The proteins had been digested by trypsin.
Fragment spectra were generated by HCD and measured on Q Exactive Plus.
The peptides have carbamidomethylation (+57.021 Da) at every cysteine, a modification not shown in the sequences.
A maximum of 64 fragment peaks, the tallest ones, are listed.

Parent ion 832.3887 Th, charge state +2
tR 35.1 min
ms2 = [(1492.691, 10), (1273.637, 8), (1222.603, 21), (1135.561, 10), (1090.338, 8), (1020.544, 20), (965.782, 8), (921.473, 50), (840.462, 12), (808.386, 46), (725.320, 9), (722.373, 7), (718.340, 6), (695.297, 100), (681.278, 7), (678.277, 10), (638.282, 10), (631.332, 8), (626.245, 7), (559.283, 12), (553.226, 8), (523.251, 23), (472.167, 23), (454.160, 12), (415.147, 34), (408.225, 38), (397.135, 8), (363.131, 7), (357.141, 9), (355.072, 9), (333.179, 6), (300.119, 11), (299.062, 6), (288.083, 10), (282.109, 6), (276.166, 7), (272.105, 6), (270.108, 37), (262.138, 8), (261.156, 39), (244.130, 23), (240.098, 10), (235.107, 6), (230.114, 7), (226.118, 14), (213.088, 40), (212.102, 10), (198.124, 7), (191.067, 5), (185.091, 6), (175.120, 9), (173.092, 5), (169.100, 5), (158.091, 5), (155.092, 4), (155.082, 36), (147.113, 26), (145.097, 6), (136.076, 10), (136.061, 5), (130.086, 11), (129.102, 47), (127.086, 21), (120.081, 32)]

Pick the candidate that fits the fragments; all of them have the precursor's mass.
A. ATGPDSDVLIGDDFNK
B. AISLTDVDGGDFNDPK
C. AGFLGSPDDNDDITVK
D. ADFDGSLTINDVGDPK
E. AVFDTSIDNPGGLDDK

Choice A, ATGPDSDVLIGDDFNK.

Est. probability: 90%
Assignments: 120.081 imm F, 129.102 y1-H2O, 130.086 y1-NH3, 145.097 a2, 147.113 y1, 155.082 b2-H2O, 173.092 b2, 185.091 int PD-CO, 212.102 b3-H2O, 213.088 int PD, 230.114 b3, 244.130 y2-NH3, 261.156 y2, 270.108 int GPD, 282.109 int PDS-H2O, 288.083 int GDD, 300.119 int PDS, 357.141 int GPDS, 408.225 y3, 415.147 int PDSD, 523.251 y4, 559.283 y10-H2O++, 626.245 b7-H2O, 638.282 y5, 678.277 y6-NH3, 695.297 y6, 725.320 b8-H2O, 808.386 y7, 921.473 y8, 1020.544 y9, 1135.561 y10, 1222.603 y11